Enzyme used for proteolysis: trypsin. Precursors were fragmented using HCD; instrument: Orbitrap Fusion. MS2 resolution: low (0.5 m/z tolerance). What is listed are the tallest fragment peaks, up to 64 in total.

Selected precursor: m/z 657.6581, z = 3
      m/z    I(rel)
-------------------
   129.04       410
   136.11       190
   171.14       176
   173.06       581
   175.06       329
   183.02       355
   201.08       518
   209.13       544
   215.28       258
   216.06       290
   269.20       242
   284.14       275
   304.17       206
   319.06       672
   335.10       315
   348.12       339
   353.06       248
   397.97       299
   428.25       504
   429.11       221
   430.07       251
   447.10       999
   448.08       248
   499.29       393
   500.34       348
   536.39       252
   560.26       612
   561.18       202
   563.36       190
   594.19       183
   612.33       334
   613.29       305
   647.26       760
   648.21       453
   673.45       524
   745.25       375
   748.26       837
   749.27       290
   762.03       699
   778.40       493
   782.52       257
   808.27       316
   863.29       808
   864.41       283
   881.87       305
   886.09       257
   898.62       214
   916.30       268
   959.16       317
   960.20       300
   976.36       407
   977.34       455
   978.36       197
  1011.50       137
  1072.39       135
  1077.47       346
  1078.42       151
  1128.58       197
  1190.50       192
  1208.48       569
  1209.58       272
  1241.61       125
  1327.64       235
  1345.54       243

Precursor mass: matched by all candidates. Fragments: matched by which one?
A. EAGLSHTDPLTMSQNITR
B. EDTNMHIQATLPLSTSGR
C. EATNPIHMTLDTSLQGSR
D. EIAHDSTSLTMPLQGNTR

Candidate C.

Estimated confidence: 99%
Ion assignments:
447.10 → y4
748.26 → y7
863.29 → y8
647.26 → y6
319.06 → y3
560.26 → y5
173.06 → a2
1208.48 → y11
673.45 → y12²⁺
201.08 → b2
778.40 → y14²⁺
976.36 → y9
745.25 → b7-H2O
183.02 → b2-H2O
1077.47 → y10
612.33 → b11²⁺
175.06 → y1
397.97 → b4-H2O
749.27 → y7 iso1
864.41 → y8 iso1
1209.58 → y11 iso1
886.09 → y16²⁺
430.07 → y4-NH3
448.08 → y4 iso1
1345.54 → y12
898.62 → b17²⁺
561.18 → y5 iso1
1190.50 → y11-H2O
1078.42 → y10 iso1